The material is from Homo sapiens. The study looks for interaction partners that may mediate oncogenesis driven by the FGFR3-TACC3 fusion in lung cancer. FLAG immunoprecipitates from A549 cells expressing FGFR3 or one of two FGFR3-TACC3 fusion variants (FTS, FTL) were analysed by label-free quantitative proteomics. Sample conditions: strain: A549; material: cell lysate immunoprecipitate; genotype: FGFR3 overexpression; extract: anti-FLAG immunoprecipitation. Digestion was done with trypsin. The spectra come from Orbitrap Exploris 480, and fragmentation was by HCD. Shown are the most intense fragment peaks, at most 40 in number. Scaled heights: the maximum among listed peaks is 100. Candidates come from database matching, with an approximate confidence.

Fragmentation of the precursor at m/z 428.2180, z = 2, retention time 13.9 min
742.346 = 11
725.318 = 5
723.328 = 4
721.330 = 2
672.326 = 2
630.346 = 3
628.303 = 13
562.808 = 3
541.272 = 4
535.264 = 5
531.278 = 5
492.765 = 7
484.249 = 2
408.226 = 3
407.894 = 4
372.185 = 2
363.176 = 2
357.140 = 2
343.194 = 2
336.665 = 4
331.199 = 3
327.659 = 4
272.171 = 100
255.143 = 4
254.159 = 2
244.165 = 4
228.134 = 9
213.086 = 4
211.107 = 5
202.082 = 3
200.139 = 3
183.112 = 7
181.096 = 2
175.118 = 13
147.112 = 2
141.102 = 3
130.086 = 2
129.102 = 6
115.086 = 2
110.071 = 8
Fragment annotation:
m/z 175.118: y1
m/z 200.139: a2
m/z 202.082: internal NS
m/z 211.107: b2-NH3
m/z 213.086: internal PD
m/z 228.134: b2
m/z 254.159: y2-H2O
m/z 255.143: y2-NH3
m/z 272.171: y2
m/z 357.140: internal SGPD
m/z 372.185: b4
m/z 484.249: y4
m/z 541.272: y5
m/z 628.303: y6
m/z 725.318: y7-NH3
m/z 742.346: y7
Top hit: INSGPDPR
Assignment confidence: 0.99
Not ruled out: none found
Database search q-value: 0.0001
Measured neutral mass: 854.421 Da